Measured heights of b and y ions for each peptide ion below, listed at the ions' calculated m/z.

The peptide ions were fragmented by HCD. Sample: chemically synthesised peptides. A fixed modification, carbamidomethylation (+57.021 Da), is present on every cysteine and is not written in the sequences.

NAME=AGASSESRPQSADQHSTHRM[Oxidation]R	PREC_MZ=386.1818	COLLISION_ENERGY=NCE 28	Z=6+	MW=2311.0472
1. 129.066 / 798 "b(2)"
2. 175.119 / 143 "y(1)"
3. 200.103 / 588 "b(3)"
4. 314.156 / 281 "y(7)+++"
5. 356.842 / 279 "y(8)+++"
6. 395.184 / 189 "y(9)+++"
7. 402.201 / 720 "y(6)++"
8. 418.863 / 216 "y(10)+++"
9. 447.874 / 410 "y(11)+++"
10. 470.730 / 1000 "y(7)++"
11. 522.911 / 193 "y(13)+++"
12. 534.759 / 533 "y(8)++"
13. 592.273 / 733 "y(9)++"
14. 627.791 / 347 "y(10)++"
15. 671.307 / 299 "y(11)++"

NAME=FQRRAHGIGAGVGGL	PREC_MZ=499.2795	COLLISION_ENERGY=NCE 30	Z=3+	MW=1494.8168
1. 132.102 / 464 "y(1)"
2. 189.123 / 305 "y(2)"
3. 246.145 / 141 "y(3)"
4. 345.213 / 13 "y(4)"
5. 398.720 / 8 "b(6)++"
6. 402.235 / 8 "y(5)"
7. 427.231 / 10 "b(7)++"
8. 432.235 / 7 "b(3)"
9. 483.773 / 15 "b(8)++"
10. 512.283 / 30 "b(9)++"
11. 547.802 / 66 "b(10)++"
12. 576.313 / 977 "b(11)++"
13. 625.847 / 580 "b(12)++"
14. 654.358 / 735 "b(13)++"
15. 682.868 / 1000 "b(14)++"
16. 796.432 / 6 "b(6)"

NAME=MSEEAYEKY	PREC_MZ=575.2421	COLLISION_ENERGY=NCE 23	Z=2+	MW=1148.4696
1. 182.081 / 224 "y(1)"
2. 219.080 / 351 "b(2)"
3. 310.176 / 242 "y(2)"
4. 337.163 / 22 "y(5)++"
5. 348.122 / 106 "b(3)"
6. 439.219 / 137 "y(3)"
7. 466.206 / 49 "y(7)++"
8. 477.165 / 113 "b(4)"
9. 484.705 / 36 "b(8)++"
10. 509.722 / 44 "y(8)++"
11. 548.202 / 98 "b(5)"
12. 602.282 / 240 "y(4)"
13. 673.319 / 315 "y(5)"
14. 711.265 / 67 "b(6)"
15. 802.362 / 343 "y(6)"
16. 840.308 / 151 "b(7)"
17. 931.404 / 692 "y(7)"
18. 968.403 / 95 "b(8)"
19. 1018.436 / 1000 "y(8)"

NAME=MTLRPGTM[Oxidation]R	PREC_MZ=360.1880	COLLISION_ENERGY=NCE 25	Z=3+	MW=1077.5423
1. 175.119 / 26 "y(1)"
2. 212.105 / 1 "y(3)++"
3. 233.095 / 32 "b(2)"
4. 251.644 / 4 "b(4)++"
5. 289.142 / 15 "y(5)++"
6. 322.154 / 4 "y(2)"
7. 367.192 / 50 "y(6)++"
8. 379.205 / 1 "b(7)++"
9. 423.202 / 3 "y(3)"
10. 423.734 / 501 "y(7)++"
11. 474.258 / 1000 "y(8)++"
12. 480.223 / 3 "y(4)"
13. 502.281 / 4 "b(4)"
14. 577.276 / 44 "y(5)"
15. 656.355 / 1 "b(6)"
16. 757.403 / 1 "b(7)"

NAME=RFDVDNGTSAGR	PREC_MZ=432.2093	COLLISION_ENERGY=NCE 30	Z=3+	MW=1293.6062
1. 175.119 / 311 "y(1)"
2. 195.608 / 26 "y(4)++"
3. 232.140 / 259 "y(2)"
4. 303.178 / 526 "y(3)"
5. 304.177 / 129 "b(2)"
6. 374.175 / 21 "b(6)++"
7. 390.210 / 1000 "y(4)"
8. 402.685 / 60 "b(7)++"
9. 419.204 / 915 "b(3)"
10. 491.257 / 221 "y(5)"
11. 518.272 / 527 "b(4)"
12. 548.279 / 330 "y(6)"
13. 633.299 / 761 "b(5)"
14. 662.322 / 100 "y(7)"
15. 747.342 / 121 "b(6)"
16. 804.363 / 184 "b(7)"

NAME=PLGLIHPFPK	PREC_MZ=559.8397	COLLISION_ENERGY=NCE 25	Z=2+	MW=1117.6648
1. 147.113 / 1000 "y(1)"
2. 211.144 / 371 "b(2)"
3. 244.166 / 468 "y(2)"
4. 268.166 / 137 "b(3)"
5. 381.250 / 204 "b(4)"
6. 391.234 / 26 "y(3)"
7. 438.261 / 71 "b(8)++"
8. 454.771 / 162 "y(8)++"
9. 488.287 / 326 "y(4)"
10. 494.334 / 98 "b(5)"
11. 631.393 / 182 "b(6)"
12. 851.514 / 51 "y(7)"
13. 875.514 / 215 "b(8)"
14. 908.535 / 592 "y(8)"
15. 1021.619 / 120 "y(9)"

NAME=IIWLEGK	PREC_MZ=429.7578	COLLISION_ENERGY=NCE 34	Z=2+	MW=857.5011
1. 147.113 / 171 "y(1)"
2. 204.134 / 390 "y(2)"
3. 227.175 / 329 "b(2)"
4. 333.177 / 477 "y(3)"
5. 373.216 / 45 "y(6)++"
6. 413.255 / 59 "b(3)"
7. 446.261 / 352 "y(4)"
8. 632.340 / 1000 "y(5)"
9. 745.424 / 260 "y(6)"